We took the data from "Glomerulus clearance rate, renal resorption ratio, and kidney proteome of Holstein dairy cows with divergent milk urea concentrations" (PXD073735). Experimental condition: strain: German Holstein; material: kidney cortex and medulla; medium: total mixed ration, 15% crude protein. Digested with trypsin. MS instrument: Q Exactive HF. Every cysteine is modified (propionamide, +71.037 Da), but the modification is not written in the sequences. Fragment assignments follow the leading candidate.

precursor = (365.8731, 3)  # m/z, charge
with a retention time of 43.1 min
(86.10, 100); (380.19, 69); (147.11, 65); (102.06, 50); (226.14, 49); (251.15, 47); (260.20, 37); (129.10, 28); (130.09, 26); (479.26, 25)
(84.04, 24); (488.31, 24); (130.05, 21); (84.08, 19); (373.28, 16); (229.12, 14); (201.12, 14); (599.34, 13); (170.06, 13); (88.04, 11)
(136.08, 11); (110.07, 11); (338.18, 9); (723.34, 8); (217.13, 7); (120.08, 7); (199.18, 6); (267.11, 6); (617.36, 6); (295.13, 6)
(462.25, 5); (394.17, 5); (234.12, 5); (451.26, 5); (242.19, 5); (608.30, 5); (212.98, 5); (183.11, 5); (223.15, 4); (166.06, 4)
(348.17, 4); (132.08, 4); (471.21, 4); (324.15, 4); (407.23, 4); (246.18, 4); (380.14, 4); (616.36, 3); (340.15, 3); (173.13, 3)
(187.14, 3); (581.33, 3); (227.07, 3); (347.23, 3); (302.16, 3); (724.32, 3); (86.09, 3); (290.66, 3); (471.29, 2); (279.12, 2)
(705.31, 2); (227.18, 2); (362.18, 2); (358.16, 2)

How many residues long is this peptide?
9 residues in total.

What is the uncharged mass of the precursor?
Applying (m/z − 1.00728) × 3 yields 1094.597 Da.

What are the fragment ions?
147.11  y1 +K
260.20  y2 +I
373.28  y3 +L
187.14  y3(2+)
488.31  y4 +D
251.15  b2 +LH
380.19  b3 +E
479.26  b4 +V
608.30  b5 +E
723.34  b6 +D
129.10  y1-H2O
130.09  y1-NH3
242.19  y2-H2O
471.29  y4-NH3
599.34  y5-H2O
362.18  b3-H2O
705.31  b6-H2O
223.15  a2
451.26  a4
199.18  internal-LI-CO
201.12  internal-EV-CO
227.18  internal-LI
229.12  internal-EV
267.11  internal-HE
340.15  internal-EVE-H2O
358.16  internal-EVE
84.04  imm(E-H2O)
84.08  imm(K-NH3)
86.10  imm(L/I)
88.04  imm(D)
102.06  imm(E)
110.07  imm(H)

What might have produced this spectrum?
{"LHEVEDLIK": "very strong, 99%"}

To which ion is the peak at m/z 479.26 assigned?
That's b4 at m/z 479.26, in other words the first 4 residues (LHEV), charge 1+.